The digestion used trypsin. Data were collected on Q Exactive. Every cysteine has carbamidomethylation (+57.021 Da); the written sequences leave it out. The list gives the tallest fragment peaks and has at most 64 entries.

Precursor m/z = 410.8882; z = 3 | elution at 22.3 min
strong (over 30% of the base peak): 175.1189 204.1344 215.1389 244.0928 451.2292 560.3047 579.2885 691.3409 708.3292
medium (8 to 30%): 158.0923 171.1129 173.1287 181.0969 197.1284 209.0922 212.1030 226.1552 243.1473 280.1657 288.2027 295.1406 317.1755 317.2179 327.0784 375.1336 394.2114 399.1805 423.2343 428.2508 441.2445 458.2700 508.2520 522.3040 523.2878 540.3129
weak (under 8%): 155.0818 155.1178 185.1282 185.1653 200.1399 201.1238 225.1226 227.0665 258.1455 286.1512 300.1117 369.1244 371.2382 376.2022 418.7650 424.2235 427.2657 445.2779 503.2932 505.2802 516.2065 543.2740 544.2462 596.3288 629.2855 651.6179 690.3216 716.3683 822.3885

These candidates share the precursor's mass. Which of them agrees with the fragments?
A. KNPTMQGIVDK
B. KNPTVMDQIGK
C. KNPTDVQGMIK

Pick B, KNPTVMDQIGK. Matched b and y fragment ions: 2 for A, 8 for B and 2 for C.

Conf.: 99%
Peak labels: 204.1344 -> y(2); 317.2179 -> y(3); 445.2779 -> y(4); 560.3047 -> y(5); 691.3409 -> y(6); 243.1473 -> b(2); 441.2445 -> b(4); 540.3129 -> b(5); 427.2657 -> y(4)-H2O; 428.2508 -> y(4)-NH3; 543.2740 -> y(5)-NH3; 423.2343 -> b(4)-H2O; 424.2235 -> b(4)-NH3; 522.3040 -> b(5)-H2O; 523.2878 -> b(5)-NH3; 375.1336 -> MDQ internal; 544.2462 -> PTVMD internal